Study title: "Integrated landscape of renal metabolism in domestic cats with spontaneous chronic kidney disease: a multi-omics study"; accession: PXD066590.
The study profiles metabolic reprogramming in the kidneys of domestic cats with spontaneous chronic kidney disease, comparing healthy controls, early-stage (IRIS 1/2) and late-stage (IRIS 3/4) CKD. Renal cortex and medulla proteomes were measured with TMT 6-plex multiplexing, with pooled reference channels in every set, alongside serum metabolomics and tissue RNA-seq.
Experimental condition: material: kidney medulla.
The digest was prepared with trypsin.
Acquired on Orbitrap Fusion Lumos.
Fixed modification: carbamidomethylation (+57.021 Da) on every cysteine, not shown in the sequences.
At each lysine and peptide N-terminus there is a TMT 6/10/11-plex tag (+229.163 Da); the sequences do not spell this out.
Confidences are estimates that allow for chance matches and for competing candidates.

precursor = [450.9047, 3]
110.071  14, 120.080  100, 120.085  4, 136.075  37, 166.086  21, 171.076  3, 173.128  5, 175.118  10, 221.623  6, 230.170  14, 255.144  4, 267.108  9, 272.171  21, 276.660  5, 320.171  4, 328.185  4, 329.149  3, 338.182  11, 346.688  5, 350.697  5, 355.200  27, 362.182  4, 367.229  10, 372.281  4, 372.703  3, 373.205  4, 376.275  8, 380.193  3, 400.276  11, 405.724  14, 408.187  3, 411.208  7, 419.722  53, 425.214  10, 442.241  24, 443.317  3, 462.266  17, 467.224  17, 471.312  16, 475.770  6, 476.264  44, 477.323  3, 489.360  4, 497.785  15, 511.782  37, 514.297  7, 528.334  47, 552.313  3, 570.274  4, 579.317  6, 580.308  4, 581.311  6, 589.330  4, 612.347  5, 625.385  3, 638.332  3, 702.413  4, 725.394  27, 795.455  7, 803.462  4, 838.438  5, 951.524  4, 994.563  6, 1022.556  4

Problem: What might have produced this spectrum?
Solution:
  ARHDELAYF	very strong

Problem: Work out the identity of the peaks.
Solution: 110.071 -> Imm-H, 120.080 -> Imm-F, 136.075 -> Imm-Y, 166.086 -> y(1), 230.170 -> whole tag, 329.149 -> y(2), 346.688 -> b(4)-NH3^2, 355.200 -> b(4)^2, 411.208 -> b(5)-NH3^2, 419.722 -> b(5)^2, 476.264 -> b(6)^2, 511.782 -> b(7)^2, 838.438 -> b(5), 951.524 -> b(6), 994.563 -> a(7), 1022.556 -> b(7)

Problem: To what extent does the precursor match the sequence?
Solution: A theoretical m/z of 450.9050 puts the error at -0.6 ppm.